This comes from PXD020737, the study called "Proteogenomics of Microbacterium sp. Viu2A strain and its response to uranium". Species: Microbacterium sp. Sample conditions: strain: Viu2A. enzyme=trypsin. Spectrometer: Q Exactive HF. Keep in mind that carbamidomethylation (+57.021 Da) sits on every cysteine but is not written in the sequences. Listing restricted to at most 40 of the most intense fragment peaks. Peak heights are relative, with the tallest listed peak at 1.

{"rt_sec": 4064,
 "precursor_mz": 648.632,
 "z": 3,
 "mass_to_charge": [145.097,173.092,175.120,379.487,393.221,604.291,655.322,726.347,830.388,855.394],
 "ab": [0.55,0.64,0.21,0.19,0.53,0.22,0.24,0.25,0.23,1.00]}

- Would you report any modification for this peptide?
  Modifications to report: none.

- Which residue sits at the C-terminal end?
  R = arginine.

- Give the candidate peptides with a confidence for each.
  1. TASKTDPECVEAFDFAR (99%)

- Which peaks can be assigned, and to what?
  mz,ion
145.097,a2
173.092,b2
175.120,y1
393.221,y3
604.291,b6
655.322,y5
726.347,y6
830.388,b8
855.394,y7

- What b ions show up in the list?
  b2, b6 and b8.

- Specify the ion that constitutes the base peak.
  The peak at m/z 855.394 is the ion y7, which here means the last 7 residues (EAFDFAR), charge 1+.

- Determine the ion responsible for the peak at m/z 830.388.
  m/z 830.388 is identified as b8, representing the first 8 residues (TASKTDPE), charge 1+.